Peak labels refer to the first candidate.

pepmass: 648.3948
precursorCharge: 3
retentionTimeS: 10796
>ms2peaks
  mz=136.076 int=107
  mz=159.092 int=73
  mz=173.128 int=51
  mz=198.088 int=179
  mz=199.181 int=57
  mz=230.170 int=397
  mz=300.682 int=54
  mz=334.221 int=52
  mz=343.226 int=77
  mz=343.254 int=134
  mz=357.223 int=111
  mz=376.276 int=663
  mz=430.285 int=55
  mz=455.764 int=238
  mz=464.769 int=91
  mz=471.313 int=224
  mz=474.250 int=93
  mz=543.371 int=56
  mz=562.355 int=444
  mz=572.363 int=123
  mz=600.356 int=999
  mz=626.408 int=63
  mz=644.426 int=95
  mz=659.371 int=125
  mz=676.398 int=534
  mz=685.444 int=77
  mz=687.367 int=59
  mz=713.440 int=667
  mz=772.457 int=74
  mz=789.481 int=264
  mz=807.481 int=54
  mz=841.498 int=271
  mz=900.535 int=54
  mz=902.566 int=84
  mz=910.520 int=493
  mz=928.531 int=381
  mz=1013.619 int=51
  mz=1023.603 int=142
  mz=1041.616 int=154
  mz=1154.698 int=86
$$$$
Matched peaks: 376.276: y1, 562.355: y2, 676.398: y3, 789.481: y4, 902.566: y5, 343.254: b1, 471.313: b2, 600.356: b3, 713.440: b4, 841.498: b5, 928.531: b6, 1041.616: b7, 1154.698: b8, 659.371: y3-NH3, 772.457: y4-NH3, 910.520: b6-H2O, 1023.603: b7-H2O, 572.363: a3, 685.444: a4, 900.535: a6, 1013.619: a7, 159.092: W immonium, 230.170: intact tag
Best match: [+229.1629]-LQEIQSLLINWK[+229.1629]
Posterior probability: 99%
Mods: a TMT 6/10/11-plex tag on the N-terminus and a TMT 6/10/11-plex tag on K12; Formula: C85[13C]8H153N19[15N]2O23; Precursor mass error: -1.6 ppm; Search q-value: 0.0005; Protein match: Pleckstrin homology domain-containing family G member 3 (PLEKHG3, A1L390); Observed mass: 1942.163 Da; Order taken from the database: none

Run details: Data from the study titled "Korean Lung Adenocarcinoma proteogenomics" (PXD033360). Sample from Homo sapiens. Sample details: material: lung tissue; clinical group: never-smoker lung adenocarcinoma without EGFR or ALK alteration; extract: tryptic peptides, high-pH reversed-phase fraction, global proteome; fraction: 7. Enzyme: trypsin. Fragment spectra were generated by HCD and measured on Q Exactive.